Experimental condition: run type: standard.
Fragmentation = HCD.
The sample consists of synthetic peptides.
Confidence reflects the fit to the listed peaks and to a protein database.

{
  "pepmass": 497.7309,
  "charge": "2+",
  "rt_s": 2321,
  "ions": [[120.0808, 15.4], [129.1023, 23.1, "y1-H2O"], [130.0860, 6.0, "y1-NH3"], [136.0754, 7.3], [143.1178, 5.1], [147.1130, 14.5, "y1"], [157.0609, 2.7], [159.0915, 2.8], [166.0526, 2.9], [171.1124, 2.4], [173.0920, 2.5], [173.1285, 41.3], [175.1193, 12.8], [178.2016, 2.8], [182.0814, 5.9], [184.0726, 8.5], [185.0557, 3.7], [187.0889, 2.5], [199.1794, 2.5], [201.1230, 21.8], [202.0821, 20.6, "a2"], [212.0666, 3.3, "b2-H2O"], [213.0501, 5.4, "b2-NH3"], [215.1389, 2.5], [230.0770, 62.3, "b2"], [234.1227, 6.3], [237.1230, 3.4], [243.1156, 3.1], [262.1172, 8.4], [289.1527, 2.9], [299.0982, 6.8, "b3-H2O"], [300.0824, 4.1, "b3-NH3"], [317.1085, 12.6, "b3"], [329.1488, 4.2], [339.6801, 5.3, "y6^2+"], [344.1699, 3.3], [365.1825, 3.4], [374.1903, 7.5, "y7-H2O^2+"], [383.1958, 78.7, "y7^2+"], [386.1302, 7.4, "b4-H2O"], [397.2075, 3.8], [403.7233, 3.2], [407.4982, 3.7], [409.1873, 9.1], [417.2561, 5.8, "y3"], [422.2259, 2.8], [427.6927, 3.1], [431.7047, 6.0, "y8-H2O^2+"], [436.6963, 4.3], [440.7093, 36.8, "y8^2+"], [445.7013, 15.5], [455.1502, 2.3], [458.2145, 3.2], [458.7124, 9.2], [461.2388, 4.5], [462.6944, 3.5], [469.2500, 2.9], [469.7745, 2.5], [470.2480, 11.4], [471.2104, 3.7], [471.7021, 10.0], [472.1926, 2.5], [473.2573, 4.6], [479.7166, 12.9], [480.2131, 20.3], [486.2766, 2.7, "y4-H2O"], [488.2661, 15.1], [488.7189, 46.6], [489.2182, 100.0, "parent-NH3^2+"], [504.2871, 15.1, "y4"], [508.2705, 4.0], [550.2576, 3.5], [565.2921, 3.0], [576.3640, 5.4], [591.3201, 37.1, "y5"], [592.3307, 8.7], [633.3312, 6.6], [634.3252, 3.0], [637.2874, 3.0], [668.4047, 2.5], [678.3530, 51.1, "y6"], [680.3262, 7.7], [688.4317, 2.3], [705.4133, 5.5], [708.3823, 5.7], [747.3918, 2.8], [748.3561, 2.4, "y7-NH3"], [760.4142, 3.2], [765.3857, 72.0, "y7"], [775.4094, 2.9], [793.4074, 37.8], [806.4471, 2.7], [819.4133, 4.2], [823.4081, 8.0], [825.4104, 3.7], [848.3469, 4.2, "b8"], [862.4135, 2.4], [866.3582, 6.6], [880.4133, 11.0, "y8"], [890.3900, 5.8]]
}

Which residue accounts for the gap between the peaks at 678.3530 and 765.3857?
The peaks are 87.0327 apart, matching serine (S) with residue mass 87.0320.

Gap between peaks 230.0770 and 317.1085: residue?
Subtraction gives 87.0315, which matches the residue mass of serine (S) (87.0320).

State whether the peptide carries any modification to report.
No, none to report.

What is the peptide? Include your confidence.
NDSSSSNRK (99%)

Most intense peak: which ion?
The peak at m/z 489.2182 is parent-NH3^2+: the whole peptide after loss of ammonia.

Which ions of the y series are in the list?
y1, y3, y4, y5, y6, y7 and y8.

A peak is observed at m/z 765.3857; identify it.
m/z 765.3857, ion y7, the last 7 residues (SSSSNRK), charge 1+.

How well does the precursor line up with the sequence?
Computed m/z 497.7311, giving -0.3 ppm error.